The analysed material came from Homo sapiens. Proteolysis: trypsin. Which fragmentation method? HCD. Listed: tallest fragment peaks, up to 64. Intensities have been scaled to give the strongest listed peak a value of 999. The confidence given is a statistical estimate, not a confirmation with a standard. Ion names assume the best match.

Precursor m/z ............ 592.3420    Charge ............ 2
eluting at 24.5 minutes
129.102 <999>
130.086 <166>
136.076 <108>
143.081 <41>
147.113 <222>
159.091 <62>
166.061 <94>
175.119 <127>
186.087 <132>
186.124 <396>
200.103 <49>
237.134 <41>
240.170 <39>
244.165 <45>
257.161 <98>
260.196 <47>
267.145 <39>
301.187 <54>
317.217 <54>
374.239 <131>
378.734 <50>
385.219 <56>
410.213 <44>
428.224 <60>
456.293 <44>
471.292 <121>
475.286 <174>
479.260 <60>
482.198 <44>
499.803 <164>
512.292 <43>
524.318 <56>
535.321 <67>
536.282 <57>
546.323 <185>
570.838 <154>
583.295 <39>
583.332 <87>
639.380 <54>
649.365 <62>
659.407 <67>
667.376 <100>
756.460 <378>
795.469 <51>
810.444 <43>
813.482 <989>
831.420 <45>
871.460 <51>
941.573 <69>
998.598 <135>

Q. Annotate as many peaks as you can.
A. 129.102: y1-H2O | 130.086: y1-NH3 | 147.113: y1 | 186.087: b2 | 186.124: int(GK) | 257.161: int(AGK) | 260.196: y2 | 317.217: y3 | 374.239: y4 | 378.734: y8^2 | 410.213: b5-H2O | 428.224: b5 | 471.292: y10^2 | 475.286: y5 | 499.803: y11^2 | 535.321: y12^2 | 546.323: y6 | 583.332: parent-H2O^2 | 659.407: y7 | 756.460: y8 | 795.469: y9-H2O | 810.444: b9 | 813.482: y9 | 941.573: y10 | 998.598: y11

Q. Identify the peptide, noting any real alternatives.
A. [Carbamyl]-AAGKGPLATGGIK [0.99]

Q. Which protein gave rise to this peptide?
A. Translation machinery-associated protein 7 (TMA7, Q9Y2S6), residues 47 to 59.

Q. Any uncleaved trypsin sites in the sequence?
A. 1 missed, following K4.